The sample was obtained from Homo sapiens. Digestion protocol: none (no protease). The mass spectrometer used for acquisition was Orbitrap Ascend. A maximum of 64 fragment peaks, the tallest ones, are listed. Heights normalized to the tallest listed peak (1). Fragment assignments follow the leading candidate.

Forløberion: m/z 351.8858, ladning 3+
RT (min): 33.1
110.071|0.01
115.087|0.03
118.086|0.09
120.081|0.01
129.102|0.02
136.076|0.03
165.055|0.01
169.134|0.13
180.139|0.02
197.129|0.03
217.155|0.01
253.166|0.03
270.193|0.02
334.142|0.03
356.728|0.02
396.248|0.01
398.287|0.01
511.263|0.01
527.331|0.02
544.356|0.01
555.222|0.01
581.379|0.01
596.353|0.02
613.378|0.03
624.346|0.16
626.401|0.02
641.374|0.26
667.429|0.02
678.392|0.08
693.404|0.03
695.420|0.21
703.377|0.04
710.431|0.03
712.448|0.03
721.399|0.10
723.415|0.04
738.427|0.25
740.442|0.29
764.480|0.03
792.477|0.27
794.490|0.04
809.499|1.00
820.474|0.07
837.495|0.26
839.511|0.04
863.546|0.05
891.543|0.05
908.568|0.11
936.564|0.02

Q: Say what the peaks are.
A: 118.086 y1 +V; 217.155 y2 +V; 270.193 b2 +IR; 398.287 b3 +K; 527.331 b4 +E; 641.374 b5 +N; 738.427 b6 +P; 837.495 b7 +V; 936.564 b8 +V; 253.166 b2-NH3; 624.346 b5-NH3; 721.399 b6-NH3; 820.474 b7-NH3; 613.378 a5; 710.431 a6; 809.499 a7; 908.568 a8

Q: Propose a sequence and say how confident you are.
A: {"IRKENPVVV": "99%"}

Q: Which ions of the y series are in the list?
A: y1 and y2.